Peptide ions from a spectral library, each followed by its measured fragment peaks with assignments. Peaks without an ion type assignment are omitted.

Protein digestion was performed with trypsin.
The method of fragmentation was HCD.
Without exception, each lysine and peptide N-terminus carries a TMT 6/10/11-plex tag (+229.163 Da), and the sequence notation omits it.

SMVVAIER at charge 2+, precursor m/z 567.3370
102.056 7 E immonium
104.054 7 M immonium
112.088 9 R-NH3 immonium
157.110 3 y1-H2O+
158.094 12 y1-NH3+
175.121 100 y1+
230.172 72 intact tag
270.181 4 int(VVA)
287.136 16 y2-NH3+
289.209 11 a1+
304.163 6 y2+
317.204 22 b1+
400.223 5 y3-NH3+
420.252 10 a2+
430.234 2 b2-H2O+
448.247 40 b2+
488.289 6 y4+
519.321 11 a3+
547.317 58 b3+
558.333 5 p-H2O++
587.356 9 y5+
618.392 6 a4+
646.385 51 b4+
686.425 6 y6+
689.429 5 a5+
717.422 52 b5+
817.466 11 y7+
830.509 15 b6+
959.546 10 b7+
P(correct): 0.99

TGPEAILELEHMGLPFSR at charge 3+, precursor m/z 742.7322
102.055 10 E immonium
110.071 98 H immonium
158.093 4 y1-NH3+
175.119 16 y1+
215.139 9 int(LE-CO)
225.122 2 int(LE-H2O)
230.170 18 intact tag
241.110 3 int(HM-CO)
243.134 21 int(LE)
245.125 8 y2-NH3+
249.098 5 int(EH-H2O)
262.149 4 y2+
267.108 10 int(EH)
269.106 9 int(HM)
326.129 4 int(HMG)
331.219 9 b1+
332.159 3 int(PFS)
355.162 3 int(GPEA)
356.219 6 int(ILE)
380.193 6 int(LEH)
388.240 10 b2+
398.150 4 int(EHM)
409.216 3 y3+
439.211 6 int(HMGL)
472.743 41 y8++
488.265 3 y4-H2O+
489.245 19 y4-NH3+
506.273 56 y4+
537.264 4 y9++
586.341 5 a4+
593.807 11 y10++
614.335 42 b4+
619.358 11 y5+
657.376 11 a5+
676.378 96 y6+
685.371 100 b5+
710.387 37 b11++
714.872 7 y12++
736.730 14 p-H2O+++
762.409 3 y13-H2O++
770.465 8 a6+
775.908 17 b12++
798.457 85 b6+
804.419 21 b13++
807.418 73 y7+
860.961 20 b14++
911.543 28 b7+
944.479 53 y8+
1012.586 3 a8+
1040.585 53 b8+
1055.508 5 y9-H2O+
1073.521 37 y9+
1125.666 2 a9+
1153.671 17 b9+
1186.604 19 y10+
1282.712 37 b10+
1315.650 16 y11+
1428.723 5 y12+
P(correct): 0.90

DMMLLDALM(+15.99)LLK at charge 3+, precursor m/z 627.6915
104.053 3 M immonium
229.118 21 int(LD)
230.170 35 intact tag
233.132 10 int(LM(+15.99)-CO)
261.126 12 int(LM(+15.99))
300.153 7 int(LDA)
332.163 4 int(ALM(+15.99))
342.202 9 int(LLD)
343.242 3 y4-CH4SO++
345.198 12 b1+
374.210 3 int(LM(+15.99)L)
375.245 8 y4++
376.276 94 y1+
431.785 4 y5++
447.190 3 int(DALM(+15.99))
476.238 12 b2+
489.360 100 y2+
579.285 3 a3+
602.443 66 y3+
606.360 26 p-CH4SO+++
607.277 45 b3+
621.693 2 p-H2O+++
685.479 26 y4-CH4SO+
692.365 4 a4+
720.361 74 b4+
749.478 30 y4+
798.569 3 y5-CH4SO+
833.447 15 b5+
862.555 4 y5+
948.474 60 b6+
984.624 3 y7-CH4SO+
1019.511 65 b7+
1114.576 2 b8-H2O+
1132.593 16 b8+
1279.626 5 b9+
P(correct): 0.90